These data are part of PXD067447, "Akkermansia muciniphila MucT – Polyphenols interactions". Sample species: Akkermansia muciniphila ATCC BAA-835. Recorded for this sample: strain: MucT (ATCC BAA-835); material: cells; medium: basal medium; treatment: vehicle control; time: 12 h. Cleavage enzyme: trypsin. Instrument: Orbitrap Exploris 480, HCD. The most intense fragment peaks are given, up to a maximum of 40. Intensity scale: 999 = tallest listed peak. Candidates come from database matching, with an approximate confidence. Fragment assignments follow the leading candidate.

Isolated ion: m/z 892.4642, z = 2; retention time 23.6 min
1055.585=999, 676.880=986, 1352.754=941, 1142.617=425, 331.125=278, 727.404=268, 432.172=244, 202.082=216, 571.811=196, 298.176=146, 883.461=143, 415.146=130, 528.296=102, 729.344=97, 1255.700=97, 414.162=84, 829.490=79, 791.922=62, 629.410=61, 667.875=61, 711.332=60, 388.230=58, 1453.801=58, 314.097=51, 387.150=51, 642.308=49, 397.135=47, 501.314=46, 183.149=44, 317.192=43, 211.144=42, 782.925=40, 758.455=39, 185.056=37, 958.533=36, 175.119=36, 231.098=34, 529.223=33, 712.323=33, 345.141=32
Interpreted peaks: 175.119 -> y1 +R, 317.192 -> y3 +AA, 388.230 -> y4 +A, 501.314 -> y5 +L, 629.410 -> y6 +K, 758.455 -> y7 +E, 829.490 -> y8 +A, 958.533 -> y9 +E, 1055.585 -> y10 +P, 528.296 -> y10 2+, 1142.617 -> y11 +S, 571.811 -> y11 2+, 1255.700 -> y12 +L, 1352.754 -> y13 +P, 676.880 -> y13 2+, 1453.801 -> y14 +T, 727.404 -> y14 2+, 791.922 -> y15 2+ +E, 202.082 -> b2 +SN, 331.125 -> b3 +E, 432.172 -> b4 +T, 529.223 -> b5 +P, 642.308 -> b6 +L, 729.344 -> b7 +S, 667.875 -> y13-H2O 2+, 782.925 -> y15-H2O 2+, 185.056 -> b2-NH3, 314.097 -> b3-NH3, 414.162 -> b4-H2O, 415.146 -> b4-NH3, 711.332 -> b7-H2O, 883.461 -> precursor-H2O 2+, 183.149 -> int PL-CO, 211.144 -> int PL, 231.098 -> int ET, 298.176 -> int PLS, 345.141 -> int NET
Proposed peptides: {"SNETPLSPEAEKLAAAR": "near certain"}
Modified residues: none | Theoretical neutral mass: 1782.9112 Da | Precursor error: +1.5 ppm | Bond coverage: 14 of 16 | From protein: Protein RecA (recA, B2UPW5) | Residues the ladder does not order: S1-N2